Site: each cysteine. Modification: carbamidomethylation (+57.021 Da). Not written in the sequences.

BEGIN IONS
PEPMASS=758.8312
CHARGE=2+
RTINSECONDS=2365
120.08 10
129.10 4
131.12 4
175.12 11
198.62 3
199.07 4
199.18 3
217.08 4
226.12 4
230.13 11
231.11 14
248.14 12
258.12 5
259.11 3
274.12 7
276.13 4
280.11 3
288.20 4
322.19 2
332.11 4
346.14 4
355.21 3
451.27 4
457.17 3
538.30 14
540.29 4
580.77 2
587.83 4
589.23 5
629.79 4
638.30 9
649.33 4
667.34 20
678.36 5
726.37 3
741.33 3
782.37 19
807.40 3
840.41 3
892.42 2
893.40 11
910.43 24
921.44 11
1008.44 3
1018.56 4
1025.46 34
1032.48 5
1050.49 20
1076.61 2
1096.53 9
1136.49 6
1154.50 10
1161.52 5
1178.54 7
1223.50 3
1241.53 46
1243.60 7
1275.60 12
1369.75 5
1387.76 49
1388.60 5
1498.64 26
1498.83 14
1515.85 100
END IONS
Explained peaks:
175.12,y1
288.20,y2
451.27,y3
538.30,y4
667.34,y5
782.37,y6
910.43,y7
1025.46,y8
1154.50,y9
1241.53,y10
1388.60,y11
276.13,b2
649.33,y5-H2O
892.42,y7-H2O
893.40,y7-NH3
1136.49,y9-H2O
258.12,b2-H2O
259.11,b2-NH3
346.14,b3-NH3
589.23,b5-H2O
248.14,a2
199.07,int. SE-H2O
217.08,int. SE
332.11,int. SED
120.08,imm. F
ID: QFSEDQDESYIR [0.99]
PTMs: none
Monoisotopic mass: 1515.6478 Da
Precursor error: +0.1 ppm
Intensity explained: 41%
Backbone bonds with an ion: 11 of 11
Measured neutral mass: 1515.648 Da
Residues whose order the peaks leave open: none
Probably co-isolated: GANPQENENELFR (2+, m/z 759.35): y2 322.19, y5 678.36, y6 807.40, y7 921.44, y8 1050.49, y9 1178.54, y10 1275.60

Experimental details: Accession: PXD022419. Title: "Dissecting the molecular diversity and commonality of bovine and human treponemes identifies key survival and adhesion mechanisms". Recorded for this sample: organism: Treponema phagedenis; material: cell pellet. Digestion: trypsin. MS instrument: Q Exactive.